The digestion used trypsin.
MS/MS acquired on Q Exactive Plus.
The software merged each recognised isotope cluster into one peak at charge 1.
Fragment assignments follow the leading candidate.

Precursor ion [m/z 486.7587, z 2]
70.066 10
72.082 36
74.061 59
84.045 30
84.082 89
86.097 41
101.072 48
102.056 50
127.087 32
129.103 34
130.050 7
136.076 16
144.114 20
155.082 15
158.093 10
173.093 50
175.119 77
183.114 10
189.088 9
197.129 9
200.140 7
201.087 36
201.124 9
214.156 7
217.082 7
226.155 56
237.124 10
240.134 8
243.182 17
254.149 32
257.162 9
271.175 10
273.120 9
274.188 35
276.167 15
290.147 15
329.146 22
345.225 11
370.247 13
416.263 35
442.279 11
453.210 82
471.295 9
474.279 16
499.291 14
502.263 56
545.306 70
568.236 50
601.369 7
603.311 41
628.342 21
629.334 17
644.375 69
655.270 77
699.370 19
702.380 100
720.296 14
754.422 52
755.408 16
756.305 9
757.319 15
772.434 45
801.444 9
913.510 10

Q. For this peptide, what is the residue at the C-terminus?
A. Arginine, symbol R.

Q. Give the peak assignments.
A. y1 at 175.119 | y2 at 274.188 | y3 at 345.225 | y4 at 416.263 | y5 at 545.306 | y6 at 644.375 | y7 at 772.434 | b2 at 201.087 | b3 at 329.146 | y1-NH3 at 158.093 | y2-NH3 at 257.162 | y7-H2O at 754.422 | y7-NH3 at 755.408 | a2 at 173.093 | imm V at 72.082 | imm E-H2O at 84.045 | imm Q at 101.072 | imm E at 102.056

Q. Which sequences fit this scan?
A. AEQVEAAVR [0.99]